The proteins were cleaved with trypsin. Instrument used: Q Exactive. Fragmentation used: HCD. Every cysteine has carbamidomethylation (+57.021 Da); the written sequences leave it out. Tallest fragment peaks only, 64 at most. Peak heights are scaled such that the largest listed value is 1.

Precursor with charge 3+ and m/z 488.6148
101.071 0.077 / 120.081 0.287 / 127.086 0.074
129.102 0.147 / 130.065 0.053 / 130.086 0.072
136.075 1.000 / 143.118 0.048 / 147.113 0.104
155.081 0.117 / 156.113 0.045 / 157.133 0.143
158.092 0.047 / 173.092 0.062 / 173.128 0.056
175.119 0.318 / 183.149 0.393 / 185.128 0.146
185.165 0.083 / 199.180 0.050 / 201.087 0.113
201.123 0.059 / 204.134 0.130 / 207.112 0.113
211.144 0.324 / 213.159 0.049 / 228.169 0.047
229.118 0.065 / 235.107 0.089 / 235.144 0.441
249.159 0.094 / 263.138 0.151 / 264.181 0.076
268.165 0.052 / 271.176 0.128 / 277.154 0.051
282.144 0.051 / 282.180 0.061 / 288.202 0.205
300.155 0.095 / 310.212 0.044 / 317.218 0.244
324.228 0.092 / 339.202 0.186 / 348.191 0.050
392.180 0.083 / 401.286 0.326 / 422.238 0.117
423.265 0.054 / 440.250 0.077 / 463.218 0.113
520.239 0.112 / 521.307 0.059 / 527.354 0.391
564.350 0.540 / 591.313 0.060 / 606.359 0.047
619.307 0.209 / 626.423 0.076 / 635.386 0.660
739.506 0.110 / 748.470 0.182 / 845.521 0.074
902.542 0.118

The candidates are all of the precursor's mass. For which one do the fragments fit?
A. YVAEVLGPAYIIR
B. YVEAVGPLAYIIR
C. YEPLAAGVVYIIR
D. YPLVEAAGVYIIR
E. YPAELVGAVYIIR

YVEAVGPLAYIIR, candidate B.

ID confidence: 99%
Matched peaks: 127.09 is int GP-CO | 136.08 is Imm-Y | 155.08 is int GP | 157.13 is int LA-CO | 158.09 is y1-NH3 | 173.09 is int EA-CO | 175.12 is y1 | 183.15 is int PL-CO | 185.13 is int LA | 201.09 is int EA | 201.12 is int VE-CO | 207.11 is int AY-CO | 211.14 is int PL | 229.12 is int VE | 235.11 is int AY | 235.14 is a2 | 249.16 is int YI-CO | 263.14 is b2 | 268.17 is int GPL | 271.18 is y2-NH3 | 277.15 is int YI | 282.14 is int VEA-H2O | 282.18 is int PLA | 288.20 is y2 | 300.16 is int VEA | 339.20 is int GPLA | 348.19 is int LAY | 392.18 is b3 | 401.29 is y3 | 423.27 is y7^2+ | 463.22 is b4 | 564.35 is y4 | 591.31 is a6 | 619.31 is b6 | 635.39 is y5 | 748.47 is y6 | 845.52 is y7 | 902.54 is y8